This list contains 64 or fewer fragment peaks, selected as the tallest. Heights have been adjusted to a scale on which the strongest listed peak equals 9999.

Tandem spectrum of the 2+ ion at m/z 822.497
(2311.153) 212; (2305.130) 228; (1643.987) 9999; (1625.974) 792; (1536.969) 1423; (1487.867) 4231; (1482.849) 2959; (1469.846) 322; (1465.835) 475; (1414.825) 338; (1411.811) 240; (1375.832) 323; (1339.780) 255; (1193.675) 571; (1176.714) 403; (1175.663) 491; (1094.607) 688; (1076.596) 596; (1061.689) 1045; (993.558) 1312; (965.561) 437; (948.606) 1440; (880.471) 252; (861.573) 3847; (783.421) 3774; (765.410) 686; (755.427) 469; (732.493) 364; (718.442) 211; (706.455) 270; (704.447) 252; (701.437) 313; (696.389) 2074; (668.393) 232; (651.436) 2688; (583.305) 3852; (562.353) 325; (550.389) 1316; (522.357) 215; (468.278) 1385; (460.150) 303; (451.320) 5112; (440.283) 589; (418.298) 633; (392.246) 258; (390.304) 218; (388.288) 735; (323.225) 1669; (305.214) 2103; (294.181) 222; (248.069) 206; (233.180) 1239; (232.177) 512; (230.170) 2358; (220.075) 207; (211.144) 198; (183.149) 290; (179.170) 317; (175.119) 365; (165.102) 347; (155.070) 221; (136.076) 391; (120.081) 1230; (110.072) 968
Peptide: (tmtpro)-YDLSPITVK(tmtpro) (near certain, 99%)
Modified residues: a TMTpro tag on the N-terminus and a TMTpro tag on K9; Theoretical neutral mass: 1642.9791 Da; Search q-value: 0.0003; Precursor neutral mass: 1642.979 Da; Stretches of unproven order: none
Explained peaks: 1643.987 (parent) | 451.320 (y1) | 583.305 (b2) | 861.573 (y5) | 783.421 (b4) | 651.436 (y3) | 305.214 (cleaved tag) | 696.389 (b3) | 948.606 (y6) | 468.278 (b1) | 550.389 (y2) | 993.558 (b6) | 1061.689 (y7) | 1094.607 (b7) | 765.410 (b4-H2O) | 1076.596 (b7-H2O) | 440.283 (a1) | 1193.675 (b8) | 1175.663 (b8-H2O) | 755.427 (a4) | 965.561 (a6) | 1176.714 (y8) | 136.076 (imm Y) | 183.149 (internal PI-CO) | 880.471 (b5) | 668.393 (a3) | 211.144 (internal PI)

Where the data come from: Origin (species): Python bivittatus. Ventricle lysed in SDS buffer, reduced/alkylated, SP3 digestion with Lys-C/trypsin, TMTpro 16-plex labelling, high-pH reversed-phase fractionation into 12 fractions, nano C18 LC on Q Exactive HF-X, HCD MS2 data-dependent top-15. The sample: material: heart ventricle tissue; mixed: pooled feeding timepoints (TMT multiplex). Proteins were proteolysed with trypsin. Acquired on Q Exactive HF-X. These are deconvoluted peaks, so an ion of higher charge, the precursor included, can appear at its 1+ m/z.